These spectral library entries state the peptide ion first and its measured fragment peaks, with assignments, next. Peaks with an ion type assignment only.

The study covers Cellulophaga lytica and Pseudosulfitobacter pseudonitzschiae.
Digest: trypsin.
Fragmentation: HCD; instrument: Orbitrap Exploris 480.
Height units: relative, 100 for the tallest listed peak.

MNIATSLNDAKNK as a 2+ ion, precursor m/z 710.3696
104.053	20	immonium M
129.102	20	y1-18
147.113	6	y1
185.129	3	int. IA
200.139	9	int. AK
228.135	7	int. NI
229.065	7	b2-17
246.091	100	b2
261.156	10	y2
299.173	6	int. NIA
331.181	3	a3
359.175	36	b3
389.252	6	y3
413.190	3	b4-17
430.211	9	b4
460.290	9	y4
495.763	4	y9^2+
531.280	7	y10^2+
575.318	5	y5
587.825	8	y11^2+
644.849	5	y12^2+
645.349	6	y12^2+ isotope
672.328	5	y6-17
689.358	16	y6
701.360	5	prec-18^2+
701.859	7	prec-17^2+
802.445	10	y7
872.454	3	y8-17
889.475	28	y8
972.511	4	y9-18
990.522	53	y9
1043.554	7	y10-18
1044.539	8	y10-17
1061.560	63	y10
1174.644	15	y11
1288.687	3	y12
1289.695	4	y12 isotope
Match confidence: 0.99